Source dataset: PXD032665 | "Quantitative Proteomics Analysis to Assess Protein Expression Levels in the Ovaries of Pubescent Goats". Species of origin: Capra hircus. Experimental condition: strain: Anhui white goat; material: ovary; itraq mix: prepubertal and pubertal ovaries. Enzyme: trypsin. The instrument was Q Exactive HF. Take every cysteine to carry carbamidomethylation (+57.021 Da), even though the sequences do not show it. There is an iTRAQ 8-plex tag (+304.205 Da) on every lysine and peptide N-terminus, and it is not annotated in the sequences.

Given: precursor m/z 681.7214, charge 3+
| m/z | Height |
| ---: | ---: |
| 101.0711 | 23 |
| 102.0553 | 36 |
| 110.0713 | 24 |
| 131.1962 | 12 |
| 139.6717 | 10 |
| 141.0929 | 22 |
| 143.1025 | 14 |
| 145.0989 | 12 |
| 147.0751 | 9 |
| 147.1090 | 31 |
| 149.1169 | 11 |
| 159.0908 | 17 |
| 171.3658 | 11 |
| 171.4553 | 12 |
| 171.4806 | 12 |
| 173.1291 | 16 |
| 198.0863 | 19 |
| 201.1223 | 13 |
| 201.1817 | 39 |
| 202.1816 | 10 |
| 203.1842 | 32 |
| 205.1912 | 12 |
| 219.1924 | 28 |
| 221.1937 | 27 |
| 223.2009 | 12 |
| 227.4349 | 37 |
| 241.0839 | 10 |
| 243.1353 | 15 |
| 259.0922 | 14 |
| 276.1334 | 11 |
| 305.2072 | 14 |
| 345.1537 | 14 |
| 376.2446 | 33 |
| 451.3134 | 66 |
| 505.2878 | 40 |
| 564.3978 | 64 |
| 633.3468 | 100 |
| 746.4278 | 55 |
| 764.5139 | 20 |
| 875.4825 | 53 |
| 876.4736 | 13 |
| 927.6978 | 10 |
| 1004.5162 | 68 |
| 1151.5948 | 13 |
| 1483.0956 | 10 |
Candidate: AEQLEEFQSILK (99%)
Formula: C78[13C]14H151N21[15N]2O28 | Calculated mass: 2042.1509 Da | Precursor mass error: -4.2 ppm | Bonds covered: 10 of 11 | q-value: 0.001 | Taxon: Capra hircus | Precursor neutral mass: 2042.142 Da
Fragment assignments: 451.3134 -> y1; 564.3978 -> y2; 764.5139 -> y4; 376.2446 -> b1; 505.2878 -> b2; 633.3468 -> b3; 746.4278 -> b4; 875.4825 -> b5; 1004.5162 -> b6; 1151.5948 -> b7; 173.1291 -> internal-SI-CO; 201.1223 -> internal-SI; 259.0922 -> internal-EE; 276.1334 -> internal-FQ; 101.0711 -> Imm-Q; 102.0553 -> Imm-E